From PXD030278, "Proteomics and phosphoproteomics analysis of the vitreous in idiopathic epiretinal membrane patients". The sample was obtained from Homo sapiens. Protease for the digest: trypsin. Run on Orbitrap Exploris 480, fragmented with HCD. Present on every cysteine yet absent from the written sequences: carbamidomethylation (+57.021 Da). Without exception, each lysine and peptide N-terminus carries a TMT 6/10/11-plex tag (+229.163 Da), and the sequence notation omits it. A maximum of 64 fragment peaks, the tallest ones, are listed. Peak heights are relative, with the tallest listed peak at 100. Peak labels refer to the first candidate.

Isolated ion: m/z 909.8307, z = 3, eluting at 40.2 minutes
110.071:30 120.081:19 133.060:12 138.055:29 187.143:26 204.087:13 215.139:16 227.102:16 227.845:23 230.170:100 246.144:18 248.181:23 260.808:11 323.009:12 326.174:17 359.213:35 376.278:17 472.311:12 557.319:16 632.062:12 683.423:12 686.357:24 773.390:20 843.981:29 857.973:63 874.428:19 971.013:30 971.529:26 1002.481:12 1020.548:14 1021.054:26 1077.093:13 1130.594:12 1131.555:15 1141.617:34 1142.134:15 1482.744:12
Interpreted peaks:
133.060 y1 +N
246.144 y2 +L
359.213 b1 +E
557.319 b3 +PT
686.357 b4 +E
773.390 b5 +S
874.428 b6 +T
1002.481 b7 +Q
857.973 b11^2
971.013 b13^2 +PE
1020.548 b14^2 +V
1077.093 b15^2 +L
1141.617 b16^2 +E
683.423 int. KPEV
230.170 intact tag
1021.054 b14^2 iso1
Putative peptide: EPTESTQQLNKPEVLEVTLN
ID confidence: very strong
Mods: only the fixed ones; Molecular formula: C113[13C]8H201N27[15N]2O41; Explained intensity: 54%; Taxon: Homo sapiens; Precursor neutral mass: 2726.470 Da; Termini: one end was not made by the enzyme; Residues whose order the peaks leave open: P2-T3, Q8-K11, P12-E13, V17-T18